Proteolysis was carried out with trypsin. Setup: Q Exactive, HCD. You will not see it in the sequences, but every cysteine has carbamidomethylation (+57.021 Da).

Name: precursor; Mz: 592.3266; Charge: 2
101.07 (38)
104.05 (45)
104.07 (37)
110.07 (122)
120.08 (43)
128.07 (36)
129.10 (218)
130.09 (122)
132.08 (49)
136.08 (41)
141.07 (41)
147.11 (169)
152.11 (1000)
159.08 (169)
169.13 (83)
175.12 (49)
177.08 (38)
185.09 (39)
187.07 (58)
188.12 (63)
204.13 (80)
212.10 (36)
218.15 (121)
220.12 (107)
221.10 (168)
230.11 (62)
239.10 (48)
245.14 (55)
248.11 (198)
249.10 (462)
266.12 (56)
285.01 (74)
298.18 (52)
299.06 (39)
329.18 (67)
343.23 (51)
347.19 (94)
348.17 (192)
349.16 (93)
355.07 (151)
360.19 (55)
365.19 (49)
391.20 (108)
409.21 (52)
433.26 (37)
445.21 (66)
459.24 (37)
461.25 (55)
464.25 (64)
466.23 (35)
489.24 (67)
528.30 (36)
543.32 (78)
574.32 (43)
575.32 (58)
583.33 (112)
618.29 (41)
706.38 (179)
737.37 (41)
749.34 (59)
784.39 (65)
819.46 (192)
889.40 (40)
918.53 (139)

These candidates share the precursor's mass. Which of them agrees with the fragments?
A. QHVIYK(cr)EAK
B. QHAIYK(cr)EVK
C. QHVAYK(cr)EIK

A: QHVIYK(cr)EAK. b and y ions with a match: 10 for A, 4 for B and 6 for C.

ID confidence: very strong, 99%
Annotation:
101.07  a1
110.07  imm(H)
129.10  y1-H2O
130.09  y1-NH3
136.08  imm(Y)
147.11  y1
218.15  y2
248.11  b2-H2O
249.10  b2-NH3
266.12  b2
329.18  y3-H2O
347.19  y3
348.17  b3-NH3
365.19  b3
461.25  b4-NH3
489.24  internal YK(cr)E
528.30  y8^2
543.32  y4
583.33  precursor-H2O^2
706.38  y5
819.46  y6
918.53  y7